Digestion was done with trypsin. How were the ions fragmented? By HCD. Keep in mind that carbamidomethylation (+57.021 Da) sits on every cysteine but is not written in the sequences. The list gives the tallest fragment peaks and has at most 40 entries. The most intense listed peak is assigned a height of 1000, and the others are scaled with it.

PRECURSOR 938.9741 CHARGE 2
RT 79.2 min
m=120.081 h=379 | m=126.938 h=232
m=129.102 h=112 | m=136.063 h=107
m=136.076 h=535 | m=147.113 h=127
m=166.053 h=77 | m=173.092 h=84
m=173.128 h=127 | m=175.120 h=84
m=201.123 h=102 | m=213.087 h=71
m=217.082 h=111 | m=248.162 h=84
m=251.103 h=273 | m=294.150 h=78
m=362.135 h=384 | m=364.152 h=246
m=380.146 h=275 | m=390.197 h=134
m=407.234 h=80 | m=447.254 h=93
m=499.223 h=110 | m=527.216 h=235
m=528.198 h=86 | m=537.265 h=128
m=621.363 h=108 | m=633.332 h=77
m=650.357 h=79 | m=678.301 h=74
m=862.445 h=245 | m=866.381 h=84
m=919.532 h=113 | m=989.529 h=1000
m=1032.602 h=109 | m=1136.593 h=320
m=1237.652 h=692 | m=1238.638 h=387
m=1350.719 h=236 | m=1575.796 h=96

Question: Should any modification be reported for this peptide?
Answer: The answer is no.

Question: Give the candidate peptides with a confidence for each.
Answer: YSEFITFPIELFNEK (confidence 0.99)

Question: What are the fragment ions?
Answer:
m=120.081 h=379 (immonium F) | m=126.938 h=232 (?)
m=129.102 h=112 (y(1)-H2O) | m=136.063 h=107 (?)
m=136.076 h=535 (immonium Y) | m=147.113 h=127 (y(1))
m=166.053 h=77 (?) | m=173.092 h=84 (?)
m=173.128 h=127 (?) | m=175.120 h=84 (?)
m=201.123 h=102 (?) | m=213.087 h=71 (?)
m=217.082 h=111 (int. SE) | m=248.162 h=84 (?)
m=251.103 h=273 (b(2)) | m=294.150 h=78 (?)
m=362.135 h=384 (b(3)-H2O) | m=364.152 h=246 (int. SEF)
m=380.146 h=275 (b(3)) | m=390.197 h=134 (y(3))
m=407.234 h=80 (?) | m=447.254 h=93 (?)
m=499.223 h=110 (a(4)) | m=527.216 h=235 (b(4))
m=528.198 h=86 (?) | m=537.265 h=128 (y(4))
m=621.363 h=108 (?) | m=633.332 h=77 (y(5)-NH3)
m=650.357 h=79 (y(5)) | m=678.301 h=74 (?)
m=862.445 h=245 (?) | m=866.381 h=84 (?)
m=919.532 h=113 (?) | m=989.529 h=1000 (y(8))
m=1032.602 h=109 (?) | m=1136.593 h=320 (y(9))
m=1237.652 h=692 (y(10)) | m=1238.638 h=387 (?)
m=1350.719 h=236 (y(11)) | m=1575.796 h=96 (?)

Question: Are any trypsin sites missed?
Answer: Missed sites: 0.

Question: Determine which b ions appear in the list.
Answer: b2, b3 and b4.